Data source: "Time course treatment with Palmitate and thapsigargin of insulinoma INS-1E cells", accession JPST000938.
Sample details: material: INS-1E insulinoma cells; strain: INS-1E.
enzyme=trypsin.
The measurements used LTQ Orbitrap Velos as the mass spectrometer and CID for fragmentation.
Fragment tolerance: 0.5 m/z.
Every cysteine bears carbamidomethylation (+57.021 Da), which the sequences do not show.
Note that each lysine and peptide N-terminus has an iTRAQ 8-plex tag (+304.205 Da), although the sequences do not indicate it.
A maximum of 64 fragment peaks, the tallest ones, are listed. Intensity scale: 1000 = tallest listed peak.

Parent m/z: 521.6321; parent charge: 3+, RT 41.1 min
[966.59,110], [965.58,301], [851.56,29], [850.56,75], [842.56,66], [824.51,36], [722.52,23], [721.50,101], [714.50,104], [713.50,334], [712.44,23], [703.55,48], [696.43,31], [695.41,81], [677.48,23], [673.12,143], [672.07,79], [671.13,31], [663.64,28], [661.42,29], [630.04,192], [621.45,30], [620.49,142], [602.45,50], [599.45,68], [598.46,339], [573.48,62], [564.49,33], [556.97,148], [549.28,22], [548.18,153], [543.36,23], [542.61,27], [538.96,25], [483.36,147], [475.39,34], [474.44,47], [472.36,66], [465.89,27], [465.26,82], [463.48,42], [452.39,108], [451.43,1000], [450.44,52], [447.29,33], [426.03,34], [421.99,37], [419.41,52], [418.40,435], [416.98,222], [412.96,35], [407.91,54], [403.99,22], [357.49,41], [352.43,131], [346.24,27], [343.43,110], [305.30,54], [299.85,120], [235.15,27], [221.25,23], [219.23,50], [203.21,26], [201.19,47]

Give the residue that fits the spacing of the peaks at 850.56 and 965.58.
The step is 115.02; aspartate (D) has residue mass 115.03 and matches it.

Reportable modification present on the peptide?
No, nothing to report.

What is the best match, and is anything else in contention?
1) ITTTEDFK: confident

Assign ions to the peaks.
- 451.43: y_1
- 598.46: y_2
- 299.85: y_2 2+
- 713.50: y_3
- 842.56: y_4
- 421.99: y_4 2+
- 472.36: y_5 2+
- 573.48: y_7 2+
- 418.40: b_1
- 620.49: b_3
- 721.50: b_4
- 850.56: b_5
- 965.58: b_6
- 483.36: b_6 2+
- 556.97: b_7 2+
- 695.41: y_3-H2O
- 824.51: y_4-H2O
- 602.45: b_3-H2O
- 703.55: b_4-H2O
- 352.43: b_4-H2O 2+
- 416.98: b_5-H2O 2+
- 419.41: b_1 iso1
- 452.39: y_1 iso1
- 599.45: y_2 iso1
- 621.45: b_3 iso1
- 714.50: y_3 iso1
- 722.52: b_4 iso1
- 851.56: b_5 iso1
- 966.59: b_6 iso1

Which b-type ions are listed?
b1, b3, b4, b5, b6 and b7.

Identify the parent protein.
[histone H3]-lysine(36) N-trimethyltransferase (Setd2, A0A8I6AUV5, Rattus norvegicus), residues 2470 to 2477 (other genes whose proteins hold it: 1).